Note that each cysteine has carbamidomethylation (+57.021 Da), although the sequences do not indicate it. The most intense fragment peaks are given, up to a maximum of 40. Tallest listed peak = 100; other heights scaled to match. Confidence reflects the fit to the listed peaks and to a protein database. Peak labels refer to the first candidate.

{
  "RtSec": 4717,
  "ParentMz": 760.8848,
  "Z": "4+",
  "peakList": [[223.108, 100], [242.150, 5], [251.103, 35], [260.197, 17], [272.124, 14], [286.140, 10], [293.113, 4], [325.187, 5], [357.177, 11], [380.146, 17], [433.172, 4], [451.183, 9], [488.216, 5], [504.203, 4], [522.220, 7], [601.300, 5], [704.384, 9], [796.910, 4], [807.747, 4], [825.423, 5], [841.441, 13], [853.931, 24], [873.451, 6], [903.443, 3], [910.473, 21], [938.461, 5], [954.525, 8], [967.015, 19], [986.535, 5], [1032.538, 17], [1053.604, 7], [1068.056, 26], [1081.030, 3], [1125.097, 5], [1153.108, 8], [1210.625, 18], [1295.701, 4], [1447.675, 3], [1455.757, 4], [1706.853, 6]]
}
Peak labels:
a2+ 223.108
int. AAV 242.150
b2+ 251.103
y2+ 260.197
int. EAA 272.124
int. AVD 286.140
int. YE 293.113
int. AAVD 357.177
b3+ 380.146
b4-H2O+ 433.172
b4+ 451.183
b5+ 522.220
y6+ 704.384
y13++ 796.910
y14++ 825.423
y7+ 841.441
y15++ 853.931
y16++ 910.473
y8+ 954.525
y17++ 967.015
y18++ 1032.538
y9+ 1053.604
y19++ 1068.056
y21++ 1153.108
y22++ 1210.625
y12+ 1455.757
y15+ 1706.853
Proposed peptides:
  SYEAAVDGLAMLIGGHCEIVLHSLEDLK	almost certain, 99%
Mods: only the fixed ones
Molecular formula: C133H214N34O43S2
Calculated mass: 3039.5045 Da
Error: +1.8 ppm
Matched intensity: 88%
Backbone bonds with an ion: 19 of 27
Measured neutral mass: 3039.510 Da
Residues whose order the peaks leave open: S1-Y2, G8-L9, C17-I19, S23-D26, L27-K28

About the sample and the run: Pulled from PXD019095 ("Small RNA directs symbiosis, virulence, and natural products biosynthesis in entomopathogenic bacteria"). In terms of species, the sample is from Photorhabdus laumondii. Proteolysis: trypsin. Instrument for these spectra: Q Exactive.